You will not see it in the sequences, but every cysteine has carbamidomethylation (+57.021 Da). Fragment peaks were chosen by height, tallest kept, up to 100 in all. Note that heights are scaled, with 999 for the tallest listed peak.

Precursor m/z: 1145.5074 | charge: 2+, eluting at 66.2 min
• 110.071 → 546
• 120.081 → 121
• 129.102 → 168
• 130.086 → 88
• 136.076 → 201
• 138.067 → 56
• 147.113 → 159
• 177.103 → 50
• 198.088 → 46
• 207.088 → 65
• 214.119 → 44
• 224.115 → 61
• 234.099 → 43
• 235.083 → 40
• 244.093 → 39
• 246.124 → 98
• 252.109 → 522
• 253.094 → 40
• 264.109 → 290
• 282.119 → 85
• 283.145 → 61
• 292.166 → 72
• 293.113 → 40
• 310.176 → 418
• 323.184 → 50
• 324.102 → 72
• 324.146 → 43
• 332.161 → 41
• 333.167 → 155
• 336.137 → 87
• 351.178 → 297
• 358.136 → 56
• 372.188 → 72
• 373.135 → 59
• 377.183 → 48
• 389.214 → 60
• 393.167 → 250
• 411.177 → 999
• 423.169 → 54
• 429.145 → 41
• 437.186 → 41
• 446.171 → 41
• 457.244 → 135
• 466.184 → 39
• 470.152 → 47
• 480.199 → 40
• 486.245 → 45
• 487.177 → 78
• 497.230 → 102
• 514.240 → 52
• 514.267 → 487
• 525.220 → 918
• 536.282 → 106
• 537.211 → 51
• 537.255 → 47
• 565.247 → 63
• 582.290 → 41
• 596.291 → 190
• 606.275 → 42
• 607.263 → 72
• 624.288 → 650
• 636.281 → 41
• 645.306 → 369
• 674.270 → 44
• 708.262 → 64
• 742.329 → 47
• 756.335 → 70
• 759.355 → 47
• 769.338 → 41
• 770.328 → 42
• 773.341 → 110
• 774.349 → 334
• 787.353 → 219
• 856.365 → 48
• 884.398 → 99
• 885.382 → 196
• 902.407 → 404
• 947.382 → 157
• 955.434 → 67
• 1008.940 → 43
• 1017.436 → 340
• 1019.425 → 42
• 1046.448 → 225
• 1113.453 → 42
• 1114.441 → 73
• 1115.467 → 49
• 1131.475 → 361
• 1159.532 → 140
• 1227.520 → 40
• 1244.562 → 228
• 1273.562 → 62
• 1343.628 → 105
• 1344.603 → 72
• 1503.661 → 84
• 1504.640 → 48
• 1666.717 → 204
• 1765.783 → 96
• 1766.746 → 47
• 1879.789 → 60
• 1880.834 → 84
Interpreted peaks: 147.11 y1+ +K | 310.18 y2+ +Y | 457.24 y3+ +F | 514.27 y4+ +G | 645.31 y5+ +M | 774.35 y6+ +E | 902.41 y7+ +Q | 1017.44 y8+ +N(+0.98) | 1131.48 y9+ +N | 1244.56 y10+ +I | 1343.63 y11+ +V | 1503.66 y12+ +C | 1666.72 y13+ +Y | 1765.78 y14+ +V | 411.18 b3+ +SWH | 525.22 b4+ +N | 624.29 b5+ +V | 787.35 b6+ +Y | 947.38 b7+ +C | 1046.45 b8+ +V | 1159.53 b9+ +I | 129.10 y1-H2O+ | 130.09 y1-NH3+ | 292.17 y2-H2O+ | 756.34 y6-H2O+ | 884.40 y7-H2O+ | 885.38 y7-NH3+ | 1114.44 y9-NH3+ | 393.17 b3-H2O+ | 606.28 b5-H2O+ | 607.26 b5-NH3+ | 769.34 b6-H2O+ | 770.33 b6-NH3+ | 246.12 a2+ | 596.29 a5+ | 759.36 a6+ | 214.12 int NV | 224.12 int HN-CO | 244.09 int N(+0.98)Q | 252.11 int HN | 324.10 int YC | 324.15 int WH | 336.14 int MGF | 351.18 int HNV | 358.14 int NN(+0.98)Q | 373.14 int N(+0.98)QE | 377.18 int NVY | 423.17 int VYC | 446.17 int QEMG | 487.18 int NN(+0.98)QE | 514.24 int HNVY | 537.21 int NVYC | 537.26 int WHNV | 110.07 immonium H | 120.08 immonium F | 136.08 immonium Y
Interpretation: SWHNVYCVINN(+0.98)QEMGFYK, 0.99
Theoretical neutral mass: 2288.9983 Da
Mass error: +0.8 ppm
Cleavages seen: 15 of 17
Organism: Homo sapiens
Order taken from the database: S1-H3

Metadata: Species sampled: Homo sapiens. The sample: clinical group: histologically normal; time: adult; material: spinal cord; extract: basic reversed-phase peptide fractionation; method: basic reversed-phase fractionation, LTQ Orbitrap Elite; fraction: 20. Proteins were cut into peptides with trypsin. MS/MS fragmentation: HCD.